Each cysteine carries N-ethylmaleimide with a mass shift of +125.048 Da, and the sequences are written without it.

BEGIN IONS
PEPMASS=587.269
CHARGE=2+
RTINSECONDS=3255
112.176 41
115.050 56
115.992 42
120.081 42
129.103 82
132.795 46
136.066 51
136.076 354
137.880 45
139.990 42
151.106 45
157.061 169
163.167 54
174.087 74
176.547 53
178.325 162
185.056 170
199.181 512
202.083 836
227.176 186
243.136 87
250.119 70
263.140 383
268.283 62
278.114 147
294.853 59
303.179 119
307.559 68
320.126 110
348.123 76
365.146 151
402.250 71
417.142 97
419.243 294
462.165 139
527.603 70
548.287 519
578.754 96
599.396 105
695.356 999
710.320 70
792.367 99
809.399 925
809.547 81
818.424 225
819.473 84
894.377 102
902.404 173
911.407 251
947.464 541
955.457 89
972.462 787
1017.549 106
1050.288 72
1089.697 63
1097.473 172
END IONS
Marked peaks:
y2 +PF 263.140
y3 +R 419.243
y4 +E 548.287
y5 +F 695.356
y6 +N 809.399
y7 +Y 972.462
b2 +SN 202.083
b3 +Y 365.146
b7 911.407
y6-17 792.367
b2-17 185.056
b3-17 348.123
b4-17 462.165
b7-17 894.377
a2 174.087
parent-17^2 578.754
int. NY-28 250.119
int. NY 278.114
immonium F 120.081
immonium Y 136.076
Peptide call: SNYNFERPF
Assignment confidence: confident, 99%
Molecular formula: C54H72N14O16
Calculated monoisotopic mass: 1172.5251 Da
Intensity explained: 61%
Backbone bonds with an ion: 6 of 8
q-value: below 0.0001
Termini: one end was not made by the enzyme

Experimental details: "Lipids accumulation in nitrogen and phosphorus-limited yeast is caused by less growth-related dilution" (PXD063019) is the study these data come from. Species in the dataset: Yarrowia lipolytica and Rhodotorula toruloides. Recorded for this sample: strain: IFO0880; material: cells; method: label-free data-dependent acquisition, Orbitrap Fusion Lumos. Proteins were proteolysed with trypsin. Precursor fragmentation: HCD.